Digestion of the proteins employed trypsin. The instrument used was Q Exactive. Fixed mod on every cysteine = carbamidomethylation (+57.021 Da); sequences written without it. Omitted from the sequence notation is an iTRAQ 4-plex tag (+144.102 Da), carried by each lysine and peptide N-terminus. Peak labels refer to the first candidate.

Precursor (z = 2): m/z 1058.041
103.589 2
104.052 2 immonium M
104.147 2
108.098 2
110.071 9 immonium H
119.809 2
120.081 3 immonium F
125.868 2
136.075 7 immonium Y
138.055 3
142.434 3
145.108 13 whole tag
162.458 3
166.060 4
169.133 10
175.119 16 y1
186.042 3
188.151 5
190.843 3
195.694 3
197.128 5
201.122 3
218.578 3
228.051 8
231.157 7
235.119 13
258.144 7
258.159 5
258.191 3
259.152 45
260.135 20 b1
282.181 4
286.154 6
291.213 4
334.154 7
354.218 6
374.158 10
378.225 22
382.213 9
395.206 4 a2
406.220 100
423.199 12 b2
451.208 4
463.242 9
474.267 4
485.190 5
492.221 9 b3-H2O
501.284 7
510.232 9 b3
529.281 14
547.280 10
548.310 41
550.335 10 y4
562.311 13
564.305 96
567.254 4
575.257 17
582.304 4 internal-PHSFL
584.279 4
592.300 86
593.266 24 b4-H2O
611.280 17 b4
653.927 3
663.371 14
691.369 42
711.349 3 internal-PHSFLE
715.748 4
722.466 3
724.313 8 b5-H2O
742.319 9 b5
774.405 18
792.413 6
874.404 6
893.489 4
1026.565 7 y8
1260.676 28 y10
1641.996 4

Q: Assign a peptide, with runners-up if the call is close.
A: DYSTMLPHSFLEYVIR 0.99

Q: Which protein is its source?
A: Fibrous sheath-interacting protein 2 (Fsip2, A2ARZ3), residues 4144 to 4159.